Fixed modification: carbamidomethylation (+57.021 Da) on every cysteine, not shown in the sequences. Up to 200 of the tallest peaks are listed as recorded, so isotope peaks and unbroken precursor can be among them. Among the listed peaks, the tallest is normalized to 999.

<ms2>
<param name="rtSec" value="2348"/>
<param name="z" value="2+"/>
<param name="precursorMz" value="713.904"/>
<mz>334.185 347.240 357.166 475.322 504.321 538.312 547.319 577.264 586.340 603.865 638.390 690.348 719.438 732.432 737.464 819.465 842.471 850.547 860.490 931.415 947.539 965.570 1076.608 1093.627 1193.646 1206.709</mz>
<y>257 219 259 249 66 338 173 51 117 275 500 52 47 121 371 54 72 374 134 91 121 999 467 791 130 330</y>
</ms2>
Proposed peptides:
#1 GYLQDLVYKLSK, 0.99
Formula: C67H107N15O19
Bonds covered: 8 of 11
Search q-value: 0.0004
Precursor neutral mass: 1425.793 Da
Order not fixed by the main ion series: G1-Y2, K9-L10, S11-K12
Marked peaks: y4 475.322 | internal LVYK 504.321 | y9-H2O++ 538.312 | y9++ 547.319 | b5 577.264 | y10++ 603.865 | y5 638.390 | b6 690.348 | y6-H2O 719.438 | y6 737.464 | y7 850.547 | y8 965.570 | y9-NH3 1076.608 | y9 1093.627 | b10 1193.646 | y10 1206.709

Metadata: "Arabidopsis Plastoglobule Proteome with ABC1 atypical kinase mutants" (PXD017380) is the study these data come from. The origin of the sample is Arabidopsis thaliana. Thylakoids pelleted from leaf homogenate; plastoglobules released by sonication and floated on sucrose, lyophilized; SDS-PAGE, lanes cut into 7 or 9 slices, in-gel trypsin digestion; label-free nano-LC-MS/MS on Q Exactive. Sample conditions: strain: Col-0; time: 2.5 weeks growth; medium: soil, 16 hour photoperiod. Proteolysis: trypsin. The instrument in this experiment was Q Exactive.